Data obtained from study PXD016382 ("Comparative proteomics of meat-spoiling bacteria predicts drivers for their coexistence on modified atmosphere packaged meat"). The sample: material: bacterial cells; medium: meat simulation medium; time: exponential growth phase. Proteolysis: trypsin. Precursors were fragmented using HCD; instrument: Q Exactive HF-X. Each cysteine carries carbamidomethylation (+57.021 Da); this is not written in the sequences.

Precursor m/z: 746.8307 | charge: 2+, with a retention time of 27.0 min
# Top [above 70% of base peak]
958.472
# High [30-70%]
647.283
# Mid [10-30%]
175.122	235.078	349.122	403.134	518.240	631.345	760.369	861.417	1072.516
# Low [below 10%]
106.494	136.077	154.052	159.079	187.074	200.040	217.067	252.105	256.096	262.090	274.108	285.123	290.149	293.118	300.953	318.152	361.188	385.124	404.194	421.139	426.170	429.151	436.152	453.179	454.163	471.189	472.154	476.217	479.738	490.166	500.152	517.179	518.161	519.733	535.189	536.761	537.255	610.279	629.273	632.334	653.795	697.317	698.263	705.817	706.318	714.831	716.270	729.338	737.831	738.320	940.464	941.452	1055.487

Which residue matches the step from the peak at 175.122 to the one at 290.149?
The gap is 115.027, which matches aspartate (D), residue mass 115.027.

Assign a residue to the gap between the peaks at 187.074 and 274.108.
Delta = 87.034; match: serine (S) (residue mass 87.032).

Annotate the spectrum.
159.079 a2; 175.122 y1; 187.074 b2; 217.067 internal SM(+15.99)-18; 235.078 internal SM(+15.99); 256.096 b3-18; 262.090 internal M(+15.99)N; 274.108 b3; 290.149 y2; 349.122 internal SM(+15.99)N; 403.134 b4-18; 404.194 y3; 471.189 b5-64; 479.738 y8^2; 517.179 b5-18; 518.161 b5-17; 518.240 y4; 535.189 b5; 536.761 y9^2; 610.279 y10^2; 629.273 y5-18; 647.283 y5; 653.795 y11^2; 714.831 p-64^2; 716.270 b7-17; 737.831 p-18^2; 738.320 p-17^2; 760.369 y6; 861.417 y7; 940.464 y8-18; 941.452 y8-17; 958.472 y8; 1055.487 y9-17; 1072.516 y9

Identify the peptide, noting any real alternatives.
GESM(+15.99)NPTLENNDR
Reliability: almost certain, 99%
Lower-ranked matches: -

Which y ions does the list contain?
y1, y2, y3, y4, y5, y6, y7, y8, y9, y10 and y11.

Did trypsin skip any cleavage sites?
No, none.